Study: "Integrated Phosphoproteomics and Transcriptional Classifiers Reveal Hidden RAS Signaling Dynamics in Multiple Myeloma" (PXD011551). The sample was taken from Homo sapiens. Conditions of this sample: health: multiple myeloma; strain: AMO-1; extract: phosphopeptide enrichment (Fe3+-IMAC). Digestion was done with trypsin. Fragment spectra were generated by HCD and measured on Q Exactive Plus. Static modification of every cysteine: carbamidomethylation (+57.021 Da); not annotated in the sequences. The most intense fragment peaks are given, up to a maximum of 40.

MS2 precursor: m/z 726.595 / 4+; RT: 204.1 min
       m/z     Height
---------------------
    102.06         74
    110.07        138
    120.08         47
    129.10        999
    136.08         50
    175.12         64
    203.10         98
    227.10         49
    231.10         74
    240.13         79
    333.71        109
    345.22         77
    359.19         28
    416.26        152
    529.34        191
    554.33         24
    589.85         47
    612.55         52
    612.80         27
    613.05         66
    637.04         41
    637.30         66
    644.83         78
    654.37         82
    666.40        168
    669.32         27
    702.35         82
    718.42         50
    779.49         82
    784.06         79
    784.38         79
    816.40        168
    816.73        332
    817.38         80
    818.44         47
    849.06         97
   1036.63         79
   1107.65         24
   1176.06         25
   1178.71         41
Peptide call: TEKPPES(ph)DDEEMKEAAGSLLHLAGIR - high, 99%
Formula: C119H196N33O47PS
Calculated monoisotopic mass: 2902.3420 Da
Matched intensity: 43%
Cleavages seen: 13 of 25
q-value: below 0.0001
Protein's organism: Homo sapiens
Fragment annotation: 102.06 E immonium, 110.07 H immonium, 175.12 y1, 203.10 a2, 231.10 b2, 333.71 y6++, 345.22 y3, 359.19 b3, 416.26 y4, 529.34 y5, 554.33 y11++, 589.85 y12++, 637.04 y23++++, 637.30 y23++++ 13C, 654.37 y13++, 666.40 y6, 718.42 y14++, 779.49 y7, 849.06 y23+++, 1036.63 y10, 1107.65 y11, 1178.71 y12